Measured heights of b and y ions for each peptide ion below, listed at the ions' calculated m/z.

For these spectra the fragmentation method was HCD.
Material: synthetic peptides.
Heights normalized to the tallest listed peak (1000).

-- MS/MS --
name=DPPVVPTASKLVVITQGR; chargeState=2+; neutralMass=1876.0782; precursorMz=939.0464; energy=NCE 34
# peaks
175.119 90 y(1) / 213.087 150 b(2) / 310.140 300 b(3) /
409.208 400 b(4) / 508.277 200 b(5) / 574.331 40 y(5) /
673.399 80 y(6) / 685.412 110 y(13)²⁺ / 734.946 40 y(14)²⁺ /
772.468 90 y(7) / 833.007 30 y(16)²⁺ / 881.533 230 y(17)²⁺ /
885.552 100 y(8) / 1013.647 30 y(9) / 1100.679 70 y(10) /
1171.716 30 y(11) / 1369.816 1000 y(13) / 1468.885 120 y(14) /
1567.953 30 y(15) / 1665.006 60 y(16)

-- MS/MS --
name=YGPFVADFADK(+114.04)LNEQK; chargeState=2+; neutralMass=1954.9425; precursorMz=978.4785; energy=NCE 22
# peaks
275.171 110 y(2) / 318.145 40 b(3) / 404.214 80 y(3) /
465.213 140 b(4) / 518.257 260 y(4) / 564.282 610 b(5) /
631.341 140 y(5) / 635.319 280 b(6) / 750.346 240 b(7) /
868.436 1000 y(14)²⁺ / 873.479 290 y(6) / 896.947 280 y(15)²⁺ /
897.414 250 b(8) / 905.426 140 b(15)²⁺ / 968.451 180 b(9) /
988.506 270 y(7) / 1059.543 330 y(8) / 1083.478 190 b(10) /
1206.611 340 y(9) / 1321.638 450 y(10) / 1325.616 90 b(11) /
1392.675 950 y(11) / 1438.700 190 b(12) / 1491.744 160 y(12) /
1681.786 90 b(14)

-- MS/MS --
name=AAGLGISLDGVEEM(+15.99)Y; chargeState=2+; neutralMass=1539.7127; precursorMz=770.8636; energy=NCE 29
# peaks
143.081 108 b(2) / 182.081 878 y(1) / 200.103 419 b(3) /
313.187 243 b(4) / 329.117 1000 y(2) / 370.208 527 b(5) /
458.159 257 y(3) / 483.293 541 b(6) / 570.325 176 b(7) /
587.202 203 y(4) / 683.409 95 b(8) / 798.436 162 b(9) /
855.457 108 b(10) / 858.319 95 y(7) / 954.525 176 b(11) /
971.403 81 y(8) / 1058.435 162 y(9) / 1083.568 203 b(12) /
1212.611 149 b(13)

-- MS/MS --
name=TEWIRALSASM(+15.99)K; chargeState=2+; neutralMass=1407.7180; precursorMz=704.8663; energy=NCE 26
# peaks
147.113 500 y(1) / 231.098 500 b(2) / 558.296 500 b(10)²⁺ /
589.821 1000 y(10)²⁺ / 870.483 1000 b(7) / 1028.552 500 b(9) /
1115.584 500 b(10)

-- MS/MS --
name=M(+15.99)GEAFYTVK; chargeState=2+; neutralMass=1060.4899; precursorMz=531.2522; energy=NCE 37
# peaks
147.113 1000 y(1) / 205.064 660 b(2) / 246.181 600 y(2) /
329.184 10 y(5)²⁺ / 334.107 430 b(3) / 347.229 690 y(3) /
405.144 80 b(4) / 510.292 670 y(4) / 552.212 40 b(5) /
657.361 420 y(5) / 715.276 20 b(6) / 728.398 570 y(6) /
857.440 130 y(7) / 914.462 240 y(8)

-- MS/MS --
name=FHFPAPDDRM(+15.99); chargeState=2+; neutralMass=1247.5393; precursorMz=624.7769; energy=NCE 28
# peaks
285.135 1000 b(2) / 322.154 40 y(2) / 409.179 20 y(7)²⁺ /
432.203 800 b(3) / 437.181 80 y(3) / 482.713 70 y(8)²⁺ /
551.243 50 y(9)²⁺ / 600.293 10 b(5) / 649.261 60 y(5) /
720.298 40 y(6) / 817.351 990 y(7) / 964.419 430 y(8)

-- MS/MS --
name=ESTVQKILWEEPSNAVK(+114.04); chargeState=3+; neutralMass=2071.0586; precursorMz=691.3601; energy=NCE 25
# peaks
217.082 90 b(2) / 261.156 1000 y(1) / 360.224 330 y(2) /
365.198 190 y(6)²⁺ / 393.721 50 b(7)²⁺ / 417.198 50 b(4) /
431.261 90 y(3) / 543.303 40 b(9)²⁺ / 545.304 30 y(4) /
587.280 50 y(9)²⁺ / 607.824 50 b(10)²⁺ / 672.346 50 b(11)²⁺ /
673.352 80 b(6) / 729.389 920 y(6) / 764.412 70 y(12)²⁺ /
786.436 140 b(7) / 828.441 140 y(13)²⁺ / 856.928 120 b(15)²⁺ /
858.432 230 y(7) / 877.975 70 y(14)²⁺ / 899.520 230 b(8) /
928.499 100 y(15)²⁺ / 987.474 200 y(8) / 1085.599 70 b(9) /
1173.553 110 y(9) / 1214.642 40 b(10) / 1343.684 60 b(11)

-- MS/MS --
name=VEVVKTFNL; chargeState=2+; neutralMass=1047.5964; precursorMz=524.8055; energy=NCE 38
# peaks
132.102 130 y(1) / 229.118 1000 b(2) / 246.145 130 y(2) /
328.187 185 b(3) / 393.213 43 y(3) / 427.255 22 b(4) /
494.261 33 y(4) / 622.356 283 y(5) / 656.398 43 b(6) /
721.424 152 y(6) / 803.466 33 b(7) / 820.493 98 y(7) /
949.535 43 y(8)

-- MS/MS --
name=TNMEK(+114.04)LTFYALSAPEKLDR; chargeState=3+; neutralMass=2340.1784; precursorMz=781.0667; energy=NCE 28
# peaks
175.119 230 y(1) / 216.098 670 b(2) / 290.146 30 y(2) /
347.138 130 b(3) / 379.214 310 y(6)²⁺ / 414.732 100 y(7)²⁺ /
458.248 150 y(8)²⁺ / 476.181 90 b(4) / 514.790 120 y(9)²⁺ /
531.325 70 y(4) / 540.263 40 b(8)²⁺ / 550.309 110 y(10)²⁺ /
621.795 70 b(9)²⁺ / 631.841 150 y(11)²⁺ / 657.313 80 b(10)²⁺ /
660.367 50 y(5) / 705.375 170 y(12)²⁺ / 718.319 160 b(5) /
755.899 540 y(13)²⁺ / 757.420 1000 y(6) / 812.441 680 y(14)²⁺ /
828.457 290 y(7) / 831.403 100 b(6) / 915.489 740 y(8) /
932.451 60 b(7) / 933.510 570 y(15)²⁺ / 998.031 510 y(16)²⁺ /
1028.573 320 y(9) / 1063.551 510 y(17)²⁺ / 1079.519 110 b(8) /
1099.611 210 y(10) / 1262.674 120 y(11) / 1313.620 100 b(10) /
1409.742 40 y(12)

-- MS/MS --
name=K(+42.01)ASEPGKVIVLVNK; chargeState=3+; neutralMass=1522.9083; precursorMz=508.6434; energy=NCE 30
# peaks
147.113 240 y(1) / 242.150 460 b(2) / 261.156 360 y(2) /
329.182 150 b(3) / 360.224 210 y(3) / 370.701 140 b(7)²⁺ /
420.235 270 b(8)²⁺ / 456.816 40 y(8)²⁺ / 458.225 300 b(4) /
473.308 190 y(4) / 476.777 140 b(9)²⁺ / 526.311 90 b(10)²⁺ /
533.853 1000 y(10)²⁺ / 572.377 530 y(5) / 582.853 40 b(11)²⁺ /
612.299 170 b(6) / 632.387 150 b(12)²⁺ / 641.890 690 y(12)²⁺ /
677.409 560 y(13)²⁺ / 685.461 640 y(6) / 689.409 110 b(13)²⁺ /
740.394 130 b(7) / 784.529 370 y(7) / 839.462 200 b(8) /
952.546 80 b(9) / 969.646 30 y(9) / 1051.615 50 b(10) /
1066.698 130 y(10)